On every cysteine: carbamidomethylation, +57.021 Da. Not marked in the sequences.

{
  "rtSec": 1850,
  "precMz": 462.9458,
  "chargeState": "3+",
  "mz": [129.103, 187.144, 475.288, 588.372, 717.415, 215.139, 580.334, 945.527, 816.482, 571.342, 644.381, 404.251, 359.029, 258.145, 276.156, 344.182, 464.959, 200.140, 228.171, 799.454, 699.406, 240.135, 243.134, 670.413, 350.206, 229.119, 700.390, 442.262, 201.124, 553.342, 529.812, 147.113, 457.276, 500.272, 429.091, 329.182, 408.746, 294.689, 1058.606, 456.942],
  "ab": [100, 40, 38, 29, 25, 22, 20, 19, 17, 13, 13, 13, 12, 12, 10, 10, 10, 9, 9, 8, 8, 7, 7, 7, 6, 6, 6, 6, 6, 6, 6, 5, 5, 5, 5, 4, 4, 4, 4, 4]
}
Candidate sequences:
* VKTLEVEIAKEK 99%
Chemical formula: C62H111N15O20
Precursor error: +1.9 ppm
Share of listed intensity explained: 91%
Taxon: Homo sapiens
Precursor neutral mass: 1385.816 Da
Fragment annotation:
m/z 129.103: y1-H2O+
m/z 147.113: y1+
m/z 187.144: int. TL-CO
m/z 200.140: int. AK
m/z 201.124: int. EV-CO
m/z 215.139: int. TL
m/z 228.171: b2+
m/z 229.119: int. EV
m/z 243.134: int. LE
m/z 258.145: y2-H2O+
m/z 276.156: y2+
m/z 294.689: y5++
m/z 329.182: int. AKE
m/z 344.182: int. TLE
m/z 350.206: y6-H2O++
m/z 404.251: y3+
m/z 408.746: y7++
m/z 456.942: prec-H2O+++
m/z 457.276: y4-H2O+
m/z 475.288: y4+
m/z 529.812: y9++
m/z 571.342: b5+
m/z 580.334: y10++
m/z 588.372: y5+
m/z 644.381: y11++
m/z 670.413: b6+
m/z 699.406: y6-H2O+
m/z 700.390: y6-NH3+
m/z 717.415: y6+
m/z 799.454: b7+
m/z 816.482: y7+
m/z 945.527: y8+
m/z 1058.606: y9+

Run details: Organism: Homo sapiens. The peptides result from digestion with trypsin. Fragmentation technique: HCD.